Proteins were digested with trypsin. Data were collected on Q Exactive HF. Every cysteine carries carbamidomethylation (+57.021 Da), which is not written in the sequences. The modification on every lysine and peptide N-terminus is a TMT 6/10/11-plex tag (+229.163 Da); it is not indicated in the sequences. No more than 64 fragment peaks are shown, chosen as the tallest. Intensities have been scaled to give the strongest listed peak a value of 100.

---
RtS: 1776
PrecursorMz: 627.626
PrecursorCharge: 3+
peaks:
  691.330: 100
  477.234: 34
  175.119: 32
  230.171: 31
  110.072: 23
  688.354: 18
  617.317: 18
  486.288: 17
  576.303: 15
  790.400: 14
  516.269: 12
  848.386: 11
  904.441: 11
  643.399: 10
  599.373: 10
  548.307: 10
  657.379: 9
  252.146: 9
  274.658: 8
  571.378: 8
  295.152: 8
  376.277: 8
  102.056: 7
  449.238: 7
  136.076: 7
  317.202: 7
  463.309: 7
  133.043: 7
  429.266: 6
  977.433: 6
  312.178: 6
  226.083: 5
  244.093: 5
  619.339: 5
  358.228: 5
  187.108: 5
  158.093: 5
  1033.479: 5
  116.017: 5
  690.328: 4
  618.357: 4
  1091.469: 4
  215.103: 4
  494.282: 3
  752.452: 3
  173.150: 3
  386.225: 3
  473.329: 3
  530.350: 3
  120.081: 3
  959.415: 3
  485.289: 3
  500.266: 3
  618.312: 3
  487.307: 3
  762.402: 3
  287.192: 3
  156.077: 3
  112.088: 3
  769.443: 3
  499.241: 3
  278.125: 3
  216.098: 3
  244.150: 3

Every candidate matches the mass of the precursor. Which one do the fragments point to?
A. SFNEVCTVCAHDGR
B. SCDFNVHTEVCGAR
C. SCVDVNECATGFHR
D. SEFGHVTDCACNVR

Selected: C, SCVDVNECATGFHR.

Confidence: firm
Peak annotations:
175.119: y1
312.178: y2
516.269: y4
617.317: y5
688.354: y6
848.386: y7
977.433: y8
1091.469: y9
317.202: b1
477.234: b2
576.303: b3
691.330: b4
790.400: b5
904.441: b6
1033.479: b7
158.093: y1-NH3
295.152: y2-NH3
499.241: y4-NH3
959.415: y8-H2O
449.238: a2
548.307: a3
762.402: a5
187.108: internal-VD-CO
215.103: internal-VD
216.098: internal-NE-CO
226.083: internal-NE-H2O
244.093: internal-NE
102.056: imm E
110.072: imm H
112.088: imm R-NH3
120.081: imm F
133.043: imm C(cam)
230.171: whole tag